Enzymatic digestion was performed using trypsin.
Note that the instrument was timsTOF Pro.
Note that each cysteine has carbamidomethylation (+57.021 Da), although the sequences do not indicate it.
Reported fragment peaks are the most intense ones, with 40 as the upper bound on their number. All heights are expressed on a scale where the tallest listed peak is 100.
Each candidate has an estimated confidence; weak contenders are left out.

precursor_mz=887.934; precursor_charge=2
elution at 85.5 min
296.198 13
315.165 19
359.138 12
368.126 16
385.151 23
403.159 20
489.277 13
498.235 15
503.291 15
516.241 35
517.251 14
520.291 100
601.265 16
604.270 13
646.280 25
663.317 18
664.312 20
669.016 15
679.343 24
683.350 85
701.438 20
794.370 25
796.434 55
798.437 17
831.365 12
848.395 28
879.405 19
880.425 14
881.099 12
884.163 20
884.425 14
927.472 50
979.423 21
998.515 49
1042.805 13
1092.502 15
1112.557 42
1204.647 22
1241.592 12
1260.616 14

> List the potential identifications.
SNSNLFNAMIYPFTR (secure, 99%)

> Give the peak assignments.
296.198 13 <unassigned>
315.165 19 <SNL internal>
359.138 12 <unassigned>
368.126 16 <unassigned>
385.151 23 <b4-H2O>
403.159 20 <b4>
489.277 13 <unassigned>
498.235 15 <b5-H2O>
503.291 15 <unassigned>
516.241 35 <b5>
517.251 14 <unassigned>
520.291 100 <y4>
601.265 16 <unassigned>
604.270 13 <unassigned>
646.280 25 <b6-NH3>
663.317 18 <b6>
664.312 20 <unassigned>
669.016 15 <unassigned>
679.343 24 <unassigned>
683.350 85 <y5>
701.438 20 <unassigned>
794.370 25 <unassigned>
796.434 55 <y6>
798.437 17 <unassigned>
831.365 12 <b8-NH3>
848.395 28 <b8>
879.405 19 <p-NH3++>
880.425 14 <unassigned>
881.099 12 <unassigned>
884.163 20 <unassigned>
884.425 14 <unassigned>
927.472 50 <y7>
979.423 21 <b9>
998.515 49 <y8>
1042.805 13 <unassigned>
1092.502 15 <b10>
1112.557 42 <y9>
1204.647 22 <unassigned>
1241.592 12 <y10-H2O>
1260.616 14 <unassigned>